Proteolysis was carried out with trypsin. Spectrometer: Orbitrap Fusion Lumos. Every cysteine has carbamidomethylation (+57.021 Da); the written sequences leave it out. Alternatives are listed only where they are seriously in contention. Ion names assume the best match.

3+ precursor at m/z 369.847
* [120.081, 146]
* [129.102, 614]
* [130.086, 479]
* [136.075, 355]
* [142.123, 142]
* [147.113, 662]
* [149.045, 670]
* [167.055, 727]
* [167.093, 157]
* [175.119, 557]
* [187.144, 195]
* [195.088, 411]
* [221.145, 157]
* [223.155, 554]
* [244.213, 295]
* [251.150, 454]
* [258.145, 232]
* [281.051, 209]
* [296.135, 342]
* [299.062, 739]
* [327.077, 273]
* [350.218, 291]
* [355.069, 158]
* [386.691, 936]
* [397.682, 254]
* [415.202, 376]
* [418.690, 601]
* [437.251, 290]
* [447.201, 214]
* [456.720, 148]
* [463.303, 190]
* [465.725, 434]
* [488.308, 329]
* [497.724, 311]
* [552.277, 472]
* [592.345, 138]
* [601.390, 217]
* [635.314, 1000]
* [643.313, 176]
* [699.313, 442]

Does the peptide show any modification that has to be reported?
Yes, the peptide bears oxidation on M5.

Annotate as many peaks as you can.
175.119 [y1 +R]; 437.251 [y3 +YV]; 552.277 [y4 +D]; 699.313 [y5 +M[Oxidation]]; 418.690 [y6^2 +H]; 447.201 [y7^2 +G]; 497.724 [y8^2 +T]; 635.314 [y5-64]; 386.691 [y6-64^2]; 415.202 [y7-64^2]; 465.725 [y8-64^2]; 187.144 [a2]; 296.135 [int TGH]; 136.075 [Y immonium]

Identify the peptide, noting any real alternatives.
LTGHM[Oxidation]DYVR
Estimated confidence: 99%